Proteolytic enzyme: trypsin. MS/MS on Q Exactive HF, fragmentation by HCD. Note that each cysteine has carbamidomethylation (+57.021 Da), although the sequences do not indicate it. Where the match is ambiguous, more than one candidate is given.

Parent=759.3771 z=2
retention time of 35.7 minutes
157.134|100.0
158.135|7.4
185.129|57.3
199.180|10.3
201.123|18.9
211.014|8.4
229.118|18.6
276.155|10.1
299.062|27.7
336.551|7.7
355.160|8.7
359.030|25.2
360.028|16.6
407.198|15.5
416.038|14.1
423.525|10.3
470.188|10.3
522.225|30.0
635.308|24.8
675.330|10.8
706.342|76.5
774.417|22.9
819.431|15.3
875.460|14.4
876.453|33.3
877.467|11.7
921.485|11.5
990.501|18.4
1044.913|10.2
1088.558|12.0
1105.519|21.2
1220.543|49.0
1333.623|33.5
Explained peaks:
a2: 157.134
a2 iso1: 158.135
b2: 185.129
int LD-CO: 201.123
int LD: 229.118
y2: 276.155
y3: 407.198
y4: 522.225
y5: 635.308
y6: 706.342
y7: 819.431
y8: 876.453
y9: 990.501
y10: 1105.519
y11: 1220.543
y12: 1333.623
Top candidate: AILDDNGIALDMEK
Confidence: very strong
Molecular formula: C64H108N16O24S; Monoisotopic mass: 1516.7443 Da; Error: -3.1 ppm; Explained intensity: 69%; Bonds covered: 11 of 13; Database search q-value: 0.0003